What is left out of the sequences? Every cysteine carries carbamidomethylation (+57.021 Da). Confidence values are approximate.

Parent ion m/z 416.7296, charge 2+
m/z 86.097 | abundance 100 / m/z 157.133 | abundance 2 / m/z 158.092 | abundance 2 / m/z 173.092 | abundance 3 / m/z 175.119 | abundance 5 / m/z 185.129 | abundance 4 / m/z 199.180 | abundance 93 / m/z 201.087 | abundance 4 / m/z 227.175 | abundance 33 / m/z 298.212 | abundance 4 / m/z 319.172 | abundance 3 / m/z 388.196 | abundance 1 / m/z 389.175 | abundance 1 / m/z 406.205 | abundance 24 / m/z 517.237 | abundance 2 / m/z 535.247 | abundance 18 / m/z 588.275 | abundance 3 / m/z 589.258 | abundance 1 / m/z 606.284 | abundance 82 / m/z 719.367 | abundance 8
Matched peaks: 175.12 y1 +R | 319.17 y3 +SG | 406.21 y4 +S | 535.25 y5 +E | 606.28 y6 +A | 719.37 y7 +L | 227.18 b2 +LL | 298.21 b3 +A | 158.09 y1-NH3 | 388.20 y4-H2O | 389.18 y4-NH3 | 517.24 y5-H2O | 588.28 y6-H2O | 589.26 y6-NH3 | 199.18 a2 | 157.13 int. LA-CO | 173.09 int. AE-CO | 185.13 int. LA | 201.09 int. AE | 86.10 imm(L/I)
Best candidate: LLAESSGR [high, 99%]
Precursor error: -0.5 ppm
Explained intensity: 100%
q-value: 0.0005
Taxon: Frankia alni
Order not shown by the fragments: S6-G7

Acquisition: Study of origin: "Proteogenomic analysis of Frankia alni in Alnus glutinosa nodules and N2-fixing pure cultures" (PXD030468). Taxonomy: Frankia alni. The sample: strain: ACN14a. Proteins were proteolysed with trypsin. Acquisition instrument: Q Exactive HF.